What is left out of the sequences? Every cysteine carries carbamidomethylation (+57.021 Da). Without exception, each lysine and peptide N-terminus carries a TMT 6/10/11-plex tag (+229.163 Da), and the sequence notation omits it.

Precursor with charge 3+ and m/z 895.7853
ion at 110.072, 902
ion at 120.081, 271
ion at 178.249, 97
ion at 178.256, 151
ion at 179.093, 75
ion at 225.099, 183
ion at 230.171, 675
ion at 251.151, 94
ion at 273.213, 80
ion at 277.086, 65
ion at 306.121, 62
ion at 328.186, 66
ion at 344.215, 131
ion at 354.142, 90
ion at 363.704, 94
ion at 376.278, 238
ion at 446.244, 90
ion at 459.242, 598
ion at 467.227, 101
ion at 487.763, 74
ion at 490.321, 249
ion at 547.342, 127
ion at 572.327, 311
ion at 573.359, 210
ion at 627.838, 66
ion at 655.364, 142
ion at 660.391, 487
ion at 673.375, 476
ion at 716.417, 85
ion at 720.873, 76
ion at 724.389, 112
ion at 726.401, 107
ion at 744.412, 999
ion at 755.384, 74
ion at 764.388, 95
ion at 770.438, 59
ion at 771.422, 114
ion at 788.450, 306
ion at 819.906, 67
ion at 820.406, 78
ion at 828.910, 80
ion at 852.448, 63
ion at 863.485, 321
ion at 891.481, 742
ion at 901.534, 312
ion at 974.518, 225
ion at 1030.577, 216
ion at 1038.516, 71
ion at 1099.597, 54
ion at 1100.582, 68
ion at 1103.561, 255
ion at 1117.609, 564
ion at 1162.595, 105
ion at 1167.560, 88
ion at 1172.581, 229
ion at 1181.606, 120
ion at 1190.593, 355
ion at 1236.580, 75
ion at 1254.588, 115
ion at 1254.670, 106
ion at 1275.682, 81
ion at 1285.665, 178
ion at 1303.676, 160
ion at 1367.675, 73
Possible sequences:
1. NDLTAFM(+15.99)ESLHSELQSM(+15.99)NK (0.99)
Mods: oxidation on M7 and oxidation on M17 | Molecular formula: C108[13C]8H187N27[15N]2O39S2 | Theoretical neutral mass: 2684.3191 Da | Mass error: +5.6 ppm | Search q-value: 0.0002 | Protein: Glycoside hydrolase family 18 (Dhaf_4489, B8FWJ2) | Location: 477-495 | Taxon: Desulfitobacterium hafniense | Order not shown by the fragments: S12-L14, S16-M17
Identified fragments: 110.07 Imm-H, 120.08 Imm-F, 225.10 int HS, 230.17 whole tag, 251.15 int LH, 277.09 int M(+15.99)E, 344.22 b1+, 354.14 int HSE, 376.28 y1+, 459.24 b2+, 467.23 int ESLH, 490.32 y2+, 572.33 b3+, 573.36 y3-CH4SO+, 655.36 b4-H2O+, 660.39 y4-CH4SO+, 673.38 b4+, 716.42 a5+, 724.39 y4+, 726.40 b5-H2O+, 744.41 b5+, 788.45 y5-CH4SO+, 852.45 y5+, 863.49 a6+, 891.48 b6+, 901.53 y6-CH4SO+, 974.52 b7-CH4SO+, 1030.58 y7-CH4SO+, 1038.52 b7+, 1103.56 b8-CH4SO+, 1117.61 y8-CH4SO+, 1167.56 b8+, 1181.61 y8+, 1190.59 b9-CH4SO+, 1236.58 b9-H2O+, 1254.59 b9+, 1254.67 y9-CH4SO+, 1303.68 b10-CH4SO+, 1367.68 b10+

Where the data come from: The sample derives from Desulfitobacterium hafniense DCB-2. The sample: strain: DCB-2; material: cells; extract: OFF-Gel peptide fraction; fraction: 02. The digest was prepared with trypsin. Fragment spectra were generated by HCD and measured on Orbitrap Fusion Lumos.